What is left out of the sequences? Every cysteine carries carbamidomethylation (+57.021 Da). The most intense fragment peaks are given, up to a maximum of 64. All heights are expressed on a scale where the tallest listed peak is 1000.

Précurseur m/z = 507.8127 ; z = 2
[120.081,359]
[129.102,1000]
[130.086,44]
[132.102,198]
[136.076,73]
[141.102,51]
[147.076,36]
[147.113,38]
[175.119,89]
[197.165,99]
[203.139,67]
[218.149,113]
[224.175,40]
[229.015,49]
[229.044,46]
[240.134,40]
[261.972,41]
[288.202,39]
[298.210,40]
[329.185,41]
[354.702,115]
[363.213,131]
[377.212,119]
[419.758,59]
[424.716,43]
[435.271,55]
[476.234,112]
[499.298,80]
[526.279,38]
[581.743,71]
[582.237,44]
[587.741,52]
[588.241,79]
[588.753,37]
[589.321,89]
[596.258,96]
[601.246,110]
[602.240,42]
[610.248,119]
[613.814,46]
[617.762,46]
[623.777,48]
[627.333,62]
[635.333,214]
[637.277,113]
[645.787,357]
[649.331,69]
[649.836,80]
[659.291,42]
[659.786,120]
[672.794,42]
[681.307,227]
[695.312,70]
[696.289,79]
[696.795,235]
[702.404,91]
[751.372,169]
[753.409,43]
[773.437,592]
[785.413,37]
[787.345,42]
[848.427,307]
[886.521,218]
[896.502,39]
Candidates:
* KIALLEEAK | firm, 99%
Mods: none
Formula: C46H83N11O14
Calculated mass: 1013.6121 Da
Mass error: -1.2 ppm
Explained intensity: 33%
Protein match: Radixin (RDX, P35241)
Observed mass: 1013.611 Da
Residues whose order the peaks leave open: none
Peak identities:
129.102	y(1)-H2O
130.086	y(1)-NH3
147.113	y(1)
218.149	y(2)
224.175	b(2)-H2O
329.185	y(3)-H2O
476.234	y(4)
499.298	precursor-NH3(2+)
589.321	y(5)
702.404	y(6)
773.437	y(7)
886.521	y(8)
Another precursor seems to contribute: KARYPHLGQKPGGSDFLR, charge 4, m/z 507.53; its peaks: y(1) 175.119, y(2) 288.202, y(3) 435.271, y(7) 751.372, b(6) 753.409, y(8) 848.427

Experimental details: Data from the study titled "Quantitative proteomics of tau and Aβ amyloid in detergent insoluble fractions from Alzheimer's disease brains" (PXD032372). The analysed material came from Homo sapiens. Conditions of this sample: material: frontal cortex; clinical group: Alzheimer's disease. The proteins underwent Lys-N digestion. The instrument in this experiment was Orbitrap Eclipse; ions were fragmented by HCD.